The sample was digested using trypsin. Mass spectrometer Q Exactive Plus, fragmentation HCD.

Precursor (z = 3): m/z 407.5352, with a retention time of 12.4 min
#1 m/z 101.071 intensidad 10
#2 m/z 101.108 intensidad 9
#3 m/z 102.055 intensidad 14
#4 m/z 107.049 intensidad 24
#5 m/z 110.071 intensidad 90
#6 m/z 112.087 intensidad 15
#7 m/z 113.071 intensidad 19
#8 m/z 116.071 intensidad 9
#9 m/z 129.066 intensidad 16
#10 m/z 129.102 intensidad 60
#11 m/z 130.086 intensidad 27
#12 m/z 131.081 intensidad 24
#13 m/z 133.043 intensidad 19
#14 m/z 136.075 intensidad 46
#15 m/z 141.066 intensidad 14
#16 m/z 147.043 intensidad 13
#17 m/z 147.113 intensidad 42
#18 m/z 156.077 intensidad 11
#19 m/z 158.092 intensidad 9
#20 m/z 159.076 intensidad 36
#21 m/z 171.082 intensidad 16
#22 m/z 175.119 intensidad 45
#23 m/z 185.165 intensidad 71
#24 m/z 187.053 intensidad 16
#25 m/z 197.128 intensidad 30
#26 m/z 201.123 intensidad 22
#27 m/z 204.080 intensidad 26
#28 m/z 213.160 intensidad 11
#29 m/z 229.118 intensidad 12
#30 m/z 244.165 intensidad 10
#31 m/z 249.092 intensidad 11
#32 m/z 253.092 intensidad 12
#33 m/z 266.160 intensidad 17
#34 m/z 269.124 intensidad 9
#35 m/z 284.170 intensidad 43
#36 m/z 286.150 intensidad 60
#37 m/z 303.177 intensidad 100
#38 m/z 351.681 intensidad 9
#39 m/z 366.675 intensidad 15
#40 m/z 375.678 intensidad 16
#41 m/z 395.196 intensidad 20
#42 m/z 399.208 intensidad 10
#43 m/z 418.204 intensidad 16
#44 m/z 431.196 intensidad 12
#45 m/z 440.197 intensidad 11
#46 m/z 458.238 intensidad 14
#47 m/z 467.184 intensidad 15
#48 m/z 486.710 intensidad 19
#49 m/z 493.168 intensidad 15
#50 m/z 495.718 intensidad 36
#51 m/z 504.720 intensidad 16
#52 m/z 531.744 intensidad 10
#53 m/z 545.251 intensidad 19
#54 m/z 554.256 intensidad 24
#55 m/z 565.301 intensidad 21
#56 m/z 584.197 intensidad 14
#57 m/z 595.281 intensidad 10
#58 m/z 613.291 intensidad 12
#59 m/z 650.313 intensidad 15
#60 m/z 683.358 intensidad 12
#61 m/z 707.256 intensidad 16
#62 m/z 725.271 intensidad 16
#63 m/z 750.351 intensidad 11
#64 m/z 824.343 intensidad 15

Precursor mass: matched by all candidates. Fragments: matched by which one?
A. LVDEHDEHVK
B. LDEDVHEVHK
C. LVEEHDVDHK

The answer is C. b and y ions matched to peaks: 4 for A, 4 for B and 9 for C.

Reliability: 0.99
Assignments: 110.07 immonium H; 185.17 a(2); 129.10 y(1)-H2O; 284.17 y(2); 147.11 y(1); 495.72 y(8)-H2O++; 130.09 y(1)-NH3; 554.26 y(9)++; 545.25 y(9)-H2O++; 266.16 y(2)-H2O; 375.68 y(6)++; 504.72 y(8)++; 366.68 y(6)-H2O++; 467.18 int(HDVD); 102.06 immonium E; 613.29 y(5); 431.20 y(7)-H2O++; 750.35 y(6); 213.16 b(2); 440.20 y(7)++; 595.28 y(5)-H2O; 101.11 immonium K